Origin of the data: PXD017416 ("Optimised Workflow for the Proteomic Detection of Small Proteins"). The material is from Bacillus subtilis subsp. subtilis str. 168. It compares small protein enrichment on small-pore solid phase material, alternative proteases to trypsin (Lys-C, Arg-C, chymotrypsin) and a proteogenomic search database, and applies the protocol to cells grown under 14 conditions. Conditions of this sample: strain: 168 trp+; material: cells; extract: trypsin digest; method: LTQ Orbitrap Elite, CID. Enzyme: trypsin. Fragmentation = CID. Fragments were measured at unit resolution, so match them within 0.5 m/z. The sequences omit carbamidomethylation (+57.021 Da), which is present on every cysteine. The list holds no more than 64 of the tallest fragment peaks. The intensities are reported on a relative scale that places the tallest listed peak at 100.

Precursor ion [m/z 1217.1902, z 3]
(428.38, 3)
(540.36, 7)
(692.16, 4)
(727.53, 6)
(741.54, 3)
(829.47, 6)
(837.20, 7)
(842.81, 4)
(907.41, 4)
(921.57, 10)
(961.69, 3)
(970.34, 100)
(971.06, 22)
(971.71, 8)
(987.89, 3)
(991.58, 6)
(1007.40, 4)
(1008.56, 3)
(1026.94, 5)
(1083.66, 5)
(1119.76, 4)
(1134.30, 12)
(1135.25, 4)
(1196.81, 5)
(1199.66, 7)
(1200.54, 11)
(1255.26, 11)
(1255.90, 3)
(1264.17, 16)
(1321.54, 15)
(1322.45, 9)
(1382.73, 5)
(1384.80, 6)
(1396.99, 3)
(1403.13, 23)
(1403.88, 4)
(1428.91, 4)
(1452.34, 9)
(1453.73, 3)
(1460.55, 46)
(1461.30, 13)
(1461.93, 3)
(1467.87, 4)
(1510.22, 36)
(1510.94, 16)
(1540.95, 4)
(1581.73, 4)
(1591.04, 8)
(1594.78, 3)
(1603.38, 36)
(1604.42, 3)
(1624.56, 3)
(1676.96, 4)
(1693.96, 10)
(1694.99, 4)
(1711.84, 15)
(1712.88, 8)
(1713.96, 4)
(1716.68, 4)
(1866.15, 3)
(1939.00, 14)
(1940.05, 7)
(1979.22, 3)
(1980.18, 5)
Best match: SMGGLWVDYDQMTNIPGLFAAGECDYSMHGGNR
P(correct): 0.99
Mods: only the fixed ones
Precursor error: -1.2 ppm
Intensity explained: 47%
Bonds covered: 11 of 32
From protein: Succinate dehydrogenase flavoprotein subunit (sdhA, P08065)
Species: Bacillus subtilis
Order taken from the database: S1-M2, G3-V7, D8-Y9, D10-Q11, N14-I15, P16-A20, G22-M28, G30-R33
Peak assignments:
(428.38, 3) "b5-H2O"
(540.36, 7) "y5"
(692.16, 4) "none"
(727.53, 6) "y13++"
(741.54, 3) "none"
(829.47, 6) "none"
(837.20, 7) "none"
(842.81, 4) "none"
(907.41, 4) "none"
(921.57, 10) "y8 or y17++"
(961.69, 3) "none"
(970.34, 100) "y18++"
(971.06, 22) "none"
(971.71, 8) "none"
(987.89, 3) "none"
(991.58, 6) "b9-H2O"
(1007.40, 4) "none"
(1008.56, 3) "none"
(1026.94, 5) "none"
(1083.66, 5) "y20++"
(1119.76, 4) "none"
(1134.30, 12) "y21++"
(1135.25, 4) "none"
(1196.81, 5) "none"
(1199.66, 7) "y22++"
(1200.54, 11) "none"
(1255.26, 11) "none"
(1255.90, 3) "none"
(1264.17, 16) "none"
(1321.54, 15) "y24++"
(1322.45, 9) "none"
(1382.73, 5) "y12"
(1384.80, 6) "none"
(1396.99, 3) "none"
(1403.13, 23) "none"
(1403.88, 4) "none"
(1428.91, 4) "none"
(1452.34, 9) "none"
(1453.73, 3) "y13"
(1460.55, 46) "y26++"
(1461.30, 13) "none"
(1461.93, 3) "none"
(1467.87, 4) "none"
(1510.22, 36) "none"
(1510.94, 16) "none"
(1540.95, 4) "none"
(1581.73, 4) "b14-NH3"
(1591.04, 8) "none"
(1594.78, 3) "none"
(1603.38, 36) "none"
(1604.42, 3) "none"
(1624.56, 3) "b29++"
(1676.96, 4) "none"
(1693.96, 10) "b15-H2O"
(1694.99, 4) "b15-H2O isotope"
(1711.84, 15) "b15"
(1712.88, 8) "b15 isotope"
(1713.96, 4) "none"
(1716.68, 4) "y31++"
(1866.15, 3) "none"
(1939.00, 14) "y18"
(1940.05, 7) "y18 isotope"
(1979.22, 3) "none"
(1980.18, 5) "none"